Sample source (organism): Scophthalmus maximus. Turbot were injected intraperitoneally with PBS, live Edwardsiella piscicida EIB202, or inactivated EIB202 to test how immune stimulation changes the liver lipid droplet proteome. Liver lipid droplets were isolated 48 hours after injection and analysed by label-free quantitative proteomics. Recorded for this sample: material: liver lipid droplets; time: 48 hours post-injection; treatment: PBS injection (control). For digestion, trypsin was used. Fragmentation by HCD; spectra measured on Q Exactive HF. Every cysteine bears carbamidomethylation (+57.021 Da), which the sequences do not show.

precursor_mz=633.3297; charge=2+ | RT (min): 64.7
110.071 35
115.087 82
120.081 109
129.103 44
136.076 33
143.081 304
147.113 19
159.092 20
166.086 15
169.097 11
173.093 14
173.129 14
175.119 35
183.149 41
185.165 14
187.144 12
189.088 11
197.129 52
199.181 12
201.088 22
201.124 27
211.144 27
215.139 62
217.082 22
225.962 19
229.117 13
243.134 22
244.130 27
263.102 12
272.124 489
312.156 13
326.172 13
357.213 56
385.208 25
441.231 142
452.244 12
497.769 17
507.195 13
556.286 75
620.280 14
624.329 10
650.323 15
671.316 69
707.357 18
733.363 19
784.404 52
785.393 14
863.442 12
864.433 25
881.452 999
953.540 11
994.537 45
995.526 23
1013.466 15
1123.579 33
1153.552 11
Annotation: y1+ at 175.119, y4+ at 556.286, y5+ at 671.316, y6+ at 784.404, y7+ at 881.452, y7++ at 441.231, y8+ at 994.537, y8++ at 497.769, y9+ at 1123.579, b2+ at 143.081, b3+ at 272.124, b4+ at 385.208, y7-H2O+ at 863.442, y7-NH3+ at 864.433, a2+ at 115.087, a3+ at 244.130, a4+ at 357.213, precursor-H2O++ at 624.329, internal AE-CO at 173.093, internal IP-CO at 183.149, internal AE at 201.088, internal ID-CO at 201.124, internal IP at 211.144, internal EI-CO at 215.139, internal ID at 229.117, internal EI at 243.134, internal PID at 326.172, Imm-F at 120.081
Proposed sequence: AAEIPIDSFFR (99%)
Calculated mass: 1264.6452 Da
Error: -0.3 ppm
Matched intensity: 85%
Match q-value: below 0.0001
Measured neutral mass: 1264.645 Da